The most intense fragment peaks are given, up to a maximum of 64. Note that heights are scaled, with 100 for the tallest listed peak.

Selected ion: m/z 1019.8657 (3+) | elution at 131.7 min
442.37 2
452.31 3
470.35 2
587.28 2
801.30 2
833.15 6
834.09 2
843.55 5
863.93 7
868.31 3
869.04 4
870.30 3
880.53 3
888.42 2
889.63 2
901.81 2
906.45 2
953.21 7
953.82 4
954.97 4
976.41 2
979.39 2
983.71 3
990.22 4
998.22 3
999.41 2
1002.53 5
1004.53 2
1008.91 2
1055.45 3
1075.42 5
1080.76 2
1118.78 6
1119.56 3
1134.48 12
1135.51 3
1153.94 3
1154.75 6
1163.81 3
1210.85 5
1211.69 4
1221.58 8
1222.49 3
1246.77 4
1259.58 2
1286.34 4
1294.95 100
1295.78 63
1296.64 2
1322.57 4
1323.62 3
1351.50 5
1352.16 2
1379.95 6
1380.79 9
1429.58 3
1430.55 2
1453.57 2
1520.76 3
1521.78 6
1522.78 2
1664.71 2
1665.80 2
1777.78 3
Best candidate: LSVGLPALASIGATAAPTDESYEPSVYHIK
Probability: 90%
Formula: C138H217N33O45
Precursor error: +1.5 ppm
Explained intensity: 35%
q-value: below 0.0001
Precursor neutral mass: 3056.575 Da
Explained peaks:
b5-H2O 452.31
b5 470.35
y7 843.55
y15²⁺ 868.31
b11-H2O 1004.53
y22²⁺ 1153.94
y25²⁺ 1294.95
b15 1322.57
b15 iso1 1323.62
y11 1351.50
y14 1664.71
y14 iso1 1665.80

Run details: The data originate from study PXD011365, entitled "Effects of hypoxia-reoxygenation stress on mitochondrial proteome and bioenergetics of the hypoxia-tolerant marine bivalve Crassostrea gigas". Species of origin: Magallana gigas. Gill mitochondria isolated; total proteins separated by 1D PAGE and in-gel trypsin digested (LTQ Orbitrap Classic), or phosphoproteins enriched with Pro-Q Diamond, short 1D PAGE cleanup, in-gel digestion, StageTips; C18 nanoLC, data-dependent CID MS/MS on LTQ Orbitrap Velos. Sample details: material: gill mitochondria; extract: phosphoprotein-enriched mitochondrial proteins. Digestion: trypsin. For these spectra the fragmentation method was CID. Expect fragment mass errors of up to 0.5 m/z.